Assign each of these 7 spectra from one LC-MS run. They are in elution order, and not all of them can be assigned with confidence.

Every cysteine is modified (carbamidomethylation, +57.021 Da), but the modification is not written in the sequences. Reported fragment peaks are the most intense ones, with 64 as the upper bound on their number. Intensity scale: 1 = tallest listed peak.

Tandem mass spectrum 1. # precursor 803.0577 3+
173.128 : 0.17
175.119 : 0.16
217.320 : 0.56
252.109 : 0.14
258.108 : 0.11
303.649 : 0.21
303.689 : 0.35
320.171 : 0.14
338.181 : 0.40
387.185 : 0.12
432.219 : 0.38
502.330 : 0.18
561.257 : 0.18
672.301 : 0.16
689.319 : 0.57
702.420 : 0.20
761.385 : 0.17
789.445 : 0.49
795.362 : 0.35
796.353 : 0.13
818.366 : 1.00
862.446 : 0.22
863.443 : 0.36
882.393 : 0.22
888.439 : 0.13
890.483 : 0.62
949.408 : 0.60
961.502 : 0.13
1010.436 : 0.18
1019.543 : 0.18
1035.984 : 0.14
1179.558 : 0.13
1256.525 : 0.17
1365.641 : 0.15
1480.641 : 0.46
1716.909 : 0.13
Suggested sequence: SLHNAYLKN[Deamidated]GECETSAELLTR
How sure: 85%
Runners-up: anything else 15%
Precursor error: +1.1 ppm
Bond coverage: 10 of 20
Taxon: Streptococcus mutans
Labelled peaks: 890.483 (y8), 789.445 (y7), 1480.641 (y13), 338.181 (b3), 702.420 (y6), 502.330 (y4), 1019.543 (y9), 173.128 (a2), 175.119 (y1), 1365.641 (y12), 320.171 (b3-H2O), 796.353 (y14-NH3++), 1179.558 (y10)

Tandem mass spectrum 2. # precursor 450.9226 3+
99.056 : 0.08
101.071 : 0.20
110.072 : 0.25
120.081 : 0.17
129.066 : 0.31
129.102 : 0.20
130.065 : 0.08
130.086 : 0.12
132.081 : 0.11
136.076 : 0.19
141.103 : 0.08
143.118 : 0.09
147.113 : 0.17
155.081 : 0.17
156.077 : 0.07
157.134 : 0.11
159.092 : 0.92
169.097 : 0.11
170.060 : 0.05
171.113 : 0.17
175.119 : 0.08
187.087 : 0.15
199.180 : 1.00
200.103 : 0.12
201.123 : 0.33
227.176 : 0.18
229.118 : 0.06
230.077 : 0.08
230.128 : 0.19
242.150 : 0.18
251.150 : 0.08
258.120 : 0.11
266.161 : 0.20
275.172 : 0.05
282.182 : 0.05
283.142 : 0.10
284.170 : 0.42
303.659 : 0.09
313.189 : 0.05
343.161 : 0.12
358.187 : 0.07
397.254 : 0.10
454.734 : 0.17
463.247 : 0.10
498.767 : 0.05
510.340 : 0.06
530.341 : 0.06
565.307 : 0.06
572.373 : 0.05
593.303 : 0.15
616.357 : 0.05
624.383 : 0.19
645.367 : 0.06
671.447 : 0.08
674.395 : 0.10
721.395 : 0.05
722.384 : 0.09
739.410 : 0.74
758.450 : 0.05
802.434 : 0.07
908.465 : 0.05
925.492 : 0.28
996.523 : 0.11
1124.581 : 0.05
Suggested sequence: IIGAAWN[Deamidated]NLLHK
How sure: 85%
Runners-up: IIGAAWNN[Deamidated]LLHK 10%
Precursor error: +0.3 ppm
Bond coverage: 9 of 11
Taxon: Streptococcus mutans
Labelled peaks (first sequence): 199.180 (a2), 159.092 (immonium W), 739.410 (y6), 284.170 (y2), 129.066 (internal-GA), 925.492 (y7), 110.072 (immonium H), 266.161 (y2-H2O), 101.071 (internal-GA-CO), 129.102 (y1-H2O), 624.383 (y5), 227.176 (b2), 242.150 (internal-IGA), 147.113 (y1), 171.113 (internal-IG), 454.734 (y7-NH3++), 200.103 (internal-GAA), 130.086 (y1-NH3), 343.161 (internal-N[Deamidated]NL), 996.523 (y8), 397.254 (y3), 463.247 (y7++), 143.118 (internal-IG-CO), 722.384 (y6-NH3), 251.150 (internal-LH), 230.077 (internal-N[Deamidated]N), 510.340 (y4), 313.189 (internal-IGAA), 1124.581 (y10), 908.465 (y7-NH3), 498.767 (y8++)

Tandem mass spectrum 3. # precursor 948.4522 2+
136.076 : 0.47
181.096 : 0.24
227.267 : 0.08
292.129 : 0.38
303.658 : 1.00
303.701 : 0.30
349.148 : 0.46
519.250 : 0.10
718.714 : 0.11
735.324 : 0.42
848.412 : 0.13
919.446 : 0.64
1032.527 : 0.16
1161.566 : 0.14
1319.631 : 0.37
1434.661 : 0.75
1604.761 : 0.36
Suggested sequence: YQGLN[Deamidated]GTEIAISESQER
How sure: 99%
Precursor error: -0.5 ppm
Bond coverage: 10 of 16
Taxon: Streptococcus mutans
Labelled peaks: 1434.661 (y13), 919.446 (y8), 136.076 (immonium Y), 349.148 (b3), 735.324 (b7), 292.129 (b2), 1319.631 (y12), 1604.761 (y15), 1032.527 (y9), 1161.566 (b11), 848.412 (y7), 519.250 (y4)

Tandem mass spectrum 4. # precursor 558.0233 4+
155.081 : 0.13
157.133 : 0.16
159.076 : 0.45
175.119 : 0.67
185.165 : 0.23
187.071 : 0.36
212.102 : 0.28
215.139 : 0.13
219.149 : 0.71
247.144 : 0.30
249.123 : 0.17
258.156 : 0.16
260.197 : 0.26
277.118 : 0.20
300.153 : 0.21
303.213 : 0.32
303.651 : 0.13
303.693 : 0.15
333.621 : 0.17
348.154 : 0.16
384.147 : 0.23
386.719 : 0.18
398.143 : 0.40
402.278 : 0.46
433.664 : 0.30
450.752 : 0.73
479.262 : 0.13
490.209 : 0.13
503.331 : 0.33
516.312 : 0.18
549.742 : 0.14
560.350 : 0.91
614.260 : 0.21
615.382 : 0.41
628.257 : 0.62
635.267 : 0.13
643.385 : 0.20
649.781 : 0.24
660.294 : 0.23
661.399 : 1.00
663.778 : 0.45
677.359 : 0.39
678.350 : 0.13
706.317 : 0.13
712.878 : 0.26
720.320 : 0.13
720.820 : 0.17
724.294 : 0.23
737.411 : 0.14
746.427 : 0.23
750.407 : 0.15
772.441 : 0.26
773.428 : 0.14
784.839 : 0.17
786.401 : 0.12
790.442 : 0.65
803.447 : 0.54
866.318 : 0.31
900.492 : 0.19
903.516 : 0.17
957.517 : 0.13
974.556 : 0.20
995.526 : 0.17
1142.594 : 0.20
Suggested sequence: GELVDNEALFEALETGTVKR, carrying a calcium ion in place of two protons (+37.947 Da) at an undetermined site
How sure: 90%
Taxon: Streptococcus mutans
Labelled peaks: 661.399 (y6), 560.350 (y5), 175.119 (y1), 790.442 (y7), 402.278 (y3), 159.076 (a2), 187.071 (b2), 503.331 (y4), 303.213 (y2), 866.318 (b8), 772.441 (y7-H2O), 300.153 (b3), 974.556 (y9), 643.385 (y6-H2O), 386.719 (y7-H2O++), 903.516 (y8), 348.154 (internal-FEA)

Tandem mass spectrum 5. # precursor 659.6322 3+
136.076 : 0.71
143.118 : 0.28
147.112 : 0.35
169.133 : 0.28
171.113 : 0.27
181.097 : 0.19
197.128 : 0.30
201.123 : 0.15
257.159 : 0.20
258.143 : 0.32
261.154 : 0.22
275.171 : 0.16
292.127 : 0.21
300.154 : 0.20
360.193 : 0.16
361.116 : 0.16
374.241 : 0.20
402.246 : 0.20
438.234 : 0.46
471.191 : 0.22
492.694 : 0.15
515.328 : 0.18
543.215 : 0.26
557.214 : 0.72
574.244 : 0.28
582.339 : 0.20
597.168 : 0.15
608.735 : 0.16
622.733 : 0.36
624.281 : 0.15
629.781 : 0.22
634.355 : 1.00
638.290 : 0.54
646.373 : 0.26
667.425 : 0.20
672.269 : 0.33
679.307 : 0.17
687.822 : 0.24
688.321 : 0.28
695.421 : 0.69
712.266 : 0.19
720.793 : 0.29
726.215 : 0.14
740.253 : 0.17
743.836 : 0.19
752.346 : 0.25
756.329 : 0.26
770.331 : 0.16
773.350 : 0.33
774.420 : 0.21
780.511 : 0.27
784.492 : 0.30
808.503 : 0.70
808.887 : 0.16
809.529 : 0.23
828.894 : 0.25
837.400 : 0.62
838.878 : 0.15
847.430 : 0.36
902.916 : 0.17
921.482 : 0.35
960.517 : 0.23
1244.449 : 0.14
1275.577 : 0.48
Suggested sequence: no confident match

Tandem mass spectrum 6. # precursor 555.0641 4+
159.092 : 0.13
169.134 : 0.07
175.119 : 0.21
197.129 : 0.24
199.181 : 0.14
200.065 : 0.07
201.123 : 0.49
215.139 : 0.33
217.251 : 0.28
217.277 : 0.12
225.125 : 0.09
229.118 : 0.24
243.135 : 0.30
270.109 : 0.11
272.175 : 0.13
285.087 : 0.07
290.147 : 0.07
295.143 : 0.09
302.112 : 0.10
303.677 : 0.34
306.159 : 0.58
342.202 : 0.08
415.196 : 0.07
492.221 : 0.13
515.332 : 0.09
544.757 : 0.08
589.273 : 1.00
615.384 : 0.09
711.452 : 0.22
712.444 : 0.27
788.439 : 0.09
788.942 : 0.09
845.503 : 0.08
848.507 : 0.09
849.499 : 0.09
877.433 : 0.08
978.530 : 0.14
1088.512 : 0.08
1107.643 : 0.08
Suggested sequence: IWDILEEVIKEHPVLLN[Deamidated]R
How sure: 85%
Runners-up: anything else 15%
Precursor error: +3.1 ppm
Bond coverage: 8 of 17
Taxon: Streptococcus mutans
Labelled peaks: 712.444 (y6), 175.119 (y1), 978.530 (y8), 272.175 (a2), 159.092 (immonium W), 788.942 (y13++), 849.499 (y7), 615.384 (y5), 415.196 (b3), 290.147 (y2)

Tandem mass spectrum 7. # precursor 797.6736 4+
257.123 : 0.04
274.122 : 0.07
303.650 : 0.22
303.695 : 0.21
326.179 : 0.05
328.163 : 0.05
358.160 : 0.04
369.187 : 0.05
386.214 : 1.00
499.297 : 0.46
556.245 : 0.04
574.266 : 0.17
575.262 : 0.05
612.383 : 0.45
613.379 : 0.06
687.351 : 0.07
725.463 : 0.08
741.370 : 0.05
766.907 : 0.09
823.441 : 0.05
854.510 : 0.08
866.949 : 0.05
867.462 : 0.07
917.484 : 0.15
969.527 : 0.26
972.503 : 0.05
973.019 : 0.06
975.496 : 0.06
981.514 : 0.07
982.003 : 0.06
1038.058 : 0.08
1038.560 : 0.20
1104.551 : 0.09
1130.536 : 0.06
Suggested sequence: LCSNVLAQQVIQTSLGGVQSIDELLLPGGR with a sodium ion in place of a proton (+21.982 Da); the site is not settled
How sure: 40%
Runners-up: anything else 60%
Labelled peaks: 386.214 (y4), 499.297 (y5), 612.383 (y6), 1038.560 (y20++ isotope), 574.266 (b5), 917.484 (y18++), 766.907 (y15++), 1038.058 (y20++), 725.463 (y7), 854.510 (y8), 981.514 (y19++), 687.351 (b6), 274.122 (b2), 866.949 (y17++), 972.503 (y19-H2O++), 328.163 (internal-AQQ), 369.187 (y4-NH3), 823.441 (y16++), 741.370 (b7-NH3), 556.245 (b5-H2O), 257.123 (internal-QQ)

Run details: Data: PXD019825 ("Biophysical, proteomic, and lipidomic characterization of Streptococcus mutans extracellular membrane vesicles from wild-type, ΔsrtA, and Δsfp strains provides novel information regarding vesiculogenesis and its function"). Biological source: Streptococcus mutans serotype C. Streptococcus mutans wild type and deletion mutants of sortase A and the 4'-phosphopantetheinyl transferase Sfp were compared. These runs are the proteomes of cytoplasmic membrane preparations from each strain. The design tests how the gene deletions change the membrane proteome. The sample: material: cytoplasmic membrane; medium: Terleckyj defined medium; genotype: wild type. The protease used was trypsin. Instrument: Q Exactive HF.